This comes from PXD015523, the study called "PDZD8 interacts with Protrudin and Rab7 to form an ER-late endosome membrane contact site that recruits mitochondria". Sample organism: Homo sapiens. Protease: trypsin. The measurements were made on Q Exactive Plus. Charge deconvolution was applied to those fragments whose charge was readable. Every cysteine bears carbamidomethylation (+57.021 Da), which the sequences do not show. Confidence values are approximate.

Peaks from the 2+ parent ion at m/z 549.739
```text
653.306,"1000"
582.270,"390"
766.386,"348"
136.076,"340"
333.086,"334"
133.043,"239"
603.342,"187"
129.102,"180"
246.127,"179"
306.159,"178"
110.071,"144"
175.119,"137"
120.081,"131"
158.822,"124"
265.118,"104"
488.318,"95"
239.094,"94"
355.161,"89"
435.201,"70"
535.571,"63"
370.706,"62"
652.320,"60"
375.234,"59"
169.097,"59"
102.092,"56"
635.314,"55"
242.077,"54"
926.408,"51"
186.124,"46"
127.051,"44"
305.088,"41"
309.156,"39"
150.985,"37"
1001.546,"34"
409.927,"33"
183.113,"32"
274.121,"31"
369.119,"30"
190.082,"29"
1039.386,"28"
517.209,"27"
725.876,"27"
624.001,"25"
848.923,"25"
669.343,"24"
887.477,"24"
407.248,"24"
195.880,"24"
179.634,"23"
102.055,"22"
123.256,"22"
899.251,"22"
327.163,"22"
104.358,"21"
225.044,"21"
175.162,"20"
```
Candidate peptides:
* GDCLAFQ[Deamidated]MR - 99%
Theoretical neutral mass: 1097.4634 Da
Matched intensity: 55%
Cleavages seen: 6 of 8
Protein: ADP-ribosylation factor-like protein 6-interacting protein 4 (ARL6IP4, Q66PJ3)
Location: 224-232
Species: Homo sapiens
Neutral mass: 1097.463 Da
Assignments: 120.081 [immonium F]; 133.043 [immonium C(cam)]; 175.119 [y1]; 246.127 [int. CL-CO]; 274.121 [int. CL]; 305.088 [a3]; 306.159 [y2]; 333.086 [b3]; 435.201 [y3]; 517.209 [b5]; 582.270 [y4]; 653.306 [y5]; 766.386 [y6]